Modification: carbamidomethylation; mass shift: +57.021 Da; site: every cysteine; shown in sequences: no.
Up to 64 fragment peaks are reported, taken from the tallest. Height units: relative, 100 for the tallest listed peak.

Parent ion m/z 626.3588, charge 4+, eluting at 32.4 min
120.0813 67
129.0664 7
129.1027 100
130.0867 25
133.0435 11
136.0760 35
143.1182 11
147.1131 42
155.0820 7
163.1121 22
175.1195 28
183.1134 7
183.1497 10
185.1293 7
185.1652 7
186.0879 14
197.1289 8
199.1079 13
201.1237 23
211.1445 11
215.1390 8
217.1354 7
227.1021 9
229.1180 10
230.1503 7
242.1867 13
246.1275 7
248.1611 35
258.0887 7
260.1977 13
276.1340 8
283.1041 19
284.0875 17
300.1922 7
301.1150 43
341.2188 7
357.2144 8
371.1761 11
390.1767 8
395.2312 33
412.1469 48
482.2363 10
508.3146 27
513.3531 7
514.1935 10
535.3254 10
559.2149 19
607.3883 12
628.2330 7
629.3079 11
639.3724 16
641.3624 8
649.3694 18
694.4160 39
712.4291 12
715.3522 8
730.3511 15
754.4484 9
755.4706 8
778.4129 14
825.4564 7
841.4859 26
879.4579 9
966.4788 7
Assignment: LKDLGNLVLRPFGLSTENFQIK (very strong, 99%)
PTMs: none; Chemical formula: C115H188N30O32; Calculated mass: 2501.4006 Da; Precursor mass error: +2.2 ppm; Bonds covered: 12 of 21; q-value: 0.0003; Order not fixed by the main ion series: L1-K2, L4-N6, L9-G13, L14-S15, F19-Q20
Fragment annotation: immonium F (120.08); y1-H2O (129.10); y1-NH3 (130.09); y1 (147.11); b2 (242.19); y2 (260.20); b3 (357.21); internal NFQ (390.18); y4 (535.33); b6 (641.36); y5 (649.37); b13²⁺ (712.43); b7 (754.45); y6 (778.41); y14²⁺ (825.46); y7 (879.46)

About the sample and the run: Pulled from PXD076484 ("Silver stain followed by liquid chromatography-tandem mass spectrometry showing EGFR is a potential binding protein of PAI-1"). The sample derives from Homo sapiens. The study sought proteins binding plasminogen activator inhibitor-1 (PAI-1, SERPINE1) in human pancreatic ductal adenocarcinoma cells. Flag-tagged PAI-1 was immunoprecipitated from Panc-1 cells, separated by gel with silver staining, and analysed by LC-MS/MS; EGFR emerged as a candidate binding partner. Recorded for this sample: strain: Panc-1; material: pancreatic ductal adenocarcinoma cells; treatment: pull-down with bait Flag-PAI-1; extract: anti-Flag immunoprecipitate. Protease for the digest: trypsin. Tandem mass spectra were obtained on Q Exactive Plus by means of HCD fragmentation.